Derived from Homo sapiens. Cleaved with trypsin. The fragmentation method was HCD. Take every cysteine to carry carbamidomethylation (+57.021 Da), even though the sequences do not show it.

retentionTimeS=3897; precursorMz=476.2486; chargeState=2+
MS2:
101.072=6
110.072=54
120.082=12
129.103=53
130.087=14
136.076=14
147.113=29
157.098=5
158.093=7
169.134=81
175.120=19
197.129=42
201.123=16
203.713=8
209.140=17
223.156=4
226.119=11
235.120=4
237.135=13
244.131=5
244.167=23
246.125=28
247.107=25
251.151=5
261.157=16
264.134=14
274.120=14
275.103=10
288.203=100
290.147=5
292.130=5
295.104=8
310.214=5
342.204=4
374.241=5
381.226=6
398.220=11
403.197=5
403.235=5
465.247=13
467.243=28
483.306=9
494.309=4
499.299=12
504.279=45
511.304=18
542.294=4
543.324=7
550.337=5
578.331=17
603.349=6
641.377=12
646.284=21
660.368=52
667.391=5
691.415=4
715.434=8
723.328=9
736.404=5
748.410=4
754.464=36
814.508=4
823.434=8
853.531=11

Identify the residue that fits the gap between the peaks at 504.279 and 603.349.
The spacing of 99.070 matches valine (V), whose residue mass is 99.068.

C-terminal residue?
Arginine (R)

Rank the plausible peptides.
QYGVTDLR (confidence 99%)

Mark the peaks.
175.120 y1 +R, 288.203 y2 +L, 403.235 y3 +D, 504.279 y4 +T, 603.349 y5 +V, 660.368 y6 +G, 823.434 y7 +Y, 292.130 b2 +QY, 158.093 y1-NH3, 244.131 y4-NH3²⁺, 274.120 b2-H2O, 275.103 b2-NH3, 646.284 b6-H2O, 101.072 a1, 264.134 a2, 467.243 p-H2O²⁺, 136.076 imm. Y